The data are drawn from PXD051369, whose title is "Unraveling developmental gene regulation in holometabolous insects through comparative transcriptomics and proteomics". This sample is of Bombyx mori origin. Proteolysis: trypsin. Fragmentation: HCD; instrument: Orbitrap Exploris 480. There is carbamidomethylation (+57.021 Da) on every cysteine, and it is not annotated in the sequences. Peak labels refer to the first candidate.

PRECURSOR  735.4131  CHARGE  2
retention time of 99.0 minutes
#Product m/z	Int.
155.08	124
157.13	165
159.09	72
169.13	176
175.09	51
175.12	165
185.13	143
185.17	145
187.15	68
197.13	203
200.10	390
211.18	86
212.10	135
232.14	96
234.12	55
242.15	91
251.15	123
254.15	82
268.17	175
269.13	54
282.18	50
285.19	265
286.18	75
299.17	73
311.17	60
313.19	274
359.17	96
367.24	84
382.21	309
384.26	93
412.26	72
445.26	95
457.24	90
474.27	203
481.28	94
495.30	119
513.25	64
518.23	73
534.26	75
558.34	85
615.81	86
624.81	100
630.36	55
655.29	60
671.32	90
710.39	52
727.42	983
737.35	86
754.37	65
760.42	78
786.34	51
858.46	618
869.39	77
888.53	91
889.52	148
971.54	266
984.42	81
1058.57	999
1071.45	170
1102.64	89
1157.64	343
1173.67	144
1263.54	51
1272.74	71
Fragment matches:
155.08: int PG
157.13: int AL-CO
169.13: int VP-CO
175.12: y1+
185.13: int AL
197.13: int VP
200.10: b3+
242.15: int GAL
254.15: int PGV
285.19: a4+
313.19: b4+
384.26: a5+
412.26: b5+
457.24: y4-NH3+
474.27: y4+
481.28: b6-H2O+
630.36: y6+
710.39: y7-NH3+
727.42: y7+
858.46: y8+
971.54: y9+
1058.57: y10+
1157.64: y11+
Call: AGALVSIMPGVPTTR - 0.99
Molecular formula: C64H112N18O19S; Monoisotopic mass: 1468.8072 Da; Matched intensity: 61%; Bond coverage: 9 of 14; Observed mass: 1468.812 Da; Residues whose order the peaks leave open: A1-A3, G10-V11, P12-T14